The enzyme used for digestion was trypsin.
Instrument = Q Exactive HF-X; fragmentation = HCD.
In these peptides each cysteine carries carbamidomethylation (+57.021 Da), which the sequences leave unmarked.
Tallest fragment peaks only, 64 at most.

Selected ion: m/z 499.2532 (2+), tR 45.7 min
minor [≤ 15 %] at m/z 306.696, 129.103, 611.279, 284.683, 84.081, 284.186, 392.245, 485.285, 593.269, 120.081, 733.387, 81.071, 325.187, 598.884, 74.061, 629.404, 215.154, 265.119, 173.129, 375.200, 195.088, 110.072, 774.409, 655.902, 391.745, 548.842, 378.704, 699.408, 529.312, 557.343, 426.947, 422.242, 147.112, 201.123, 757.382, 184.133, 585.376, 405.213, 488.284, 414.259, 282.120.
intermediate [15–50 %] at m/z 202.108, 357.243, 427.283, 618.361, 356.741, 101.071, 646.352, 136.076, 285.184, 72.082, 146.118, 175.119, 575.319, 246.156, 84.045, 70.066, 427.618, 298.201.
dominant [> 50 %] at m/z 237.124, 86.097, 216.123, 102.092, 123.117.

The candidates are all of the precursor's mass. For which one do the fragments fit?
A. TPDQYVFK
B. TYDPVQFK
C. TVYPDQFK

It's B: TYDPVQFK.

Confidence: 98%
Peak assignments: a2 (237.124); y5 (618.361); imm(Q) (101.071); imm(Y) (136.076); imm(V) (72.082); imm(Q-17) (84.045); imm(P) (70.066); y1-18 (129.103); imm(K-17) (84.081); imm(F) (120.081); y6 (733.387); internal PVQ (325.187); a1 (74.061); b2 (265.119); y3 (422.242); y1 (147.112); y3-17 (405.213)
Looks chimeric with: GHSLESIQASIEAR [z=3] - y1 (175.119); b2 (195.088); y2 (246.156); b3 (282.120); y3 (375.200); y4 (488.284); y5 (575.319); b6 (611.279); y6 (646.352); y7 (774.409)